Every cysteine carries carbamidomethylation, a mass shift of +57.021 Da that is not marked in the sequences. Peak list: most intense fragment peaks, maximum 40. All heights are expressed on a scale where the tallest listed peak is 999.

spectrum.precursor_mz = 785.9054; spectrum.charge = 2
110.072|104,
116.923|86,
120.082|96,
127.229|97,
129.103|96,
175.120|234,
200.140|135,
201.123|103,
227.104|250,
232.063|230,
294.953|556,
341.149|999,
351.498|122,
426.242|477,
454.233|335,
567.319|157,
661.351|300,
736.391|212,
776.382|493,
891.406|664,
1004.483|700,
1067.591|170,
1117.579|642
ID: PENILLDDNMQIR 99%
Calculated monoisotopic mass: 1569.7821 Da; Precursor error: +9.0 ppm; Explained intensity: 66%; Protein match: Phosphorylase b kinase gamma catalytic chain, liver/testis isoform (PHKG2, P15735)
What each peak is: 175.120 = y1 | 661.351 = y5 | 776.382 = y6 | 891.406 = y7 | 1004.483 = y8 | 1117.579 = y9 | 227.104 = b2 | 341.149 = b3 | 454.233 = b4 | 567.319 = b5

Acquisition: Material from Homo sapiens was analysed. Digestion enzyme: trypsin. The data were collected using HCD fragmentation.